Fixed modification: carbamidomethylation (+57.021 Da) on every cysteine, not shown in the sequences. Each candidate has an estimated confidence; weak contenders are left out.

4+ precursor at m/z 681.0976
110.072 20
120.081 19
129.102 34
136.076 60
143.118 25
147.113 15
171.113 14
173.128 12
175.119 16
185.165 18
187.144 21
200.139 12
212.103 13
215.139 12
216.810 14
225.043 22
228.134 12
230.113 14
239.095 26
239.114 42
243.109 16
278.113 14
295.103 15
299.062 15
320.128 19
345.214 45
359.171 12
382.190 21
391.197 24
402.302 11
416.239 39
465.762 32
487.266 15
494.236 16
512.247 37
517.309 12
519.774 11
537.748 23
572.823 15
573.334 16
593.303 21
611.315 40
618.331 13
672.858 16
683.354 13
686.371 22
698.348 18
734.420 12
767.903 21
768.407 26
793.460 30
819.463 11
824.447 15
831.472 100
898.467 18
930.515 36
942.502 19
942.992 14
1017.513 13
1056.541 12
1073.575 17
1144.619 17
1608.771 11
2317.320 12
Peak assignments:
* 110.072 = immonium H
* 120.081 = immonium F
* 129.102 = y1-H2O
* 136.076 = immonium Y
* 143.118 = int(AV-CO)
* 147.113 = y1
* 171.113 = int(AV)
* 200.139 = int(NL-CO)
* 212.103 = b4-H2O++
* 228.134 = int(NL)
* 230.113 = int(TQ)
* 239.114 = b2
* 243.109 = int(NQ)
* 278.113 = int(YN)
* 345.214 = y3
* 359.171 = int(PGGF)
* 391.197 = b8-H2O++
* 416.239 = y8++
* 487.266 = int(PGGFK)
* 494.236 = b5-H2O
* 512.247 = b5
* 537.748 = b10++
* 593.303 = b6-H2O
* 611.315 = b6
* 686.371 = y13++
* 698.348 = b7
* 734.420 = y7
* 767.903 = y14++
* 768.407 = y14++ isotope
* 824.447 = y15++
* 831.472 = y8
* 942.502 = y9-NH3
* 1056.541 = y10-NH3
* 1073.575 = y10
* 1144.619 = y11
Best match: THTTAVSTQM(ox)LYNLANQPGGFKPTK (confidence 0.99)
PTMs: oxidation on M10 | Chemical formula: C119H189N33O38S | Calculated mass: 2720.3592 Da | Mass error: +0.8 ppm | Bond coverage: 13 of 24 | Protein: phenylalanine--tRNA ligase (A0A0F7SWM0) | Protein's organism: Phaffia rhodozyma | Observed mass: 2720.361 Da | Order not fixed by the main ion series: T1-H2, T3-A5, T8-M10, N13-L14, N16-Q17, G19-K22, P23-T24

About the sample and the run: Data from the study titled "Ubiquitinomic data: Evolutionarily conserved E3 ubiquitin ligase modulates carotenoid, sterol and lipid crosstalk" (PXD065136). The sample under study is from Phaffia rhodozyma. Sample conditions: strain: CBS 6938; genotype: wild type; material: cells; time: 12 h culture; extract: K-ε-GG ubiquitin remnant peptide enrichment. Cleaved with trypsin. MS2 spectra: HCD, acquired on Q Exactive HF-X.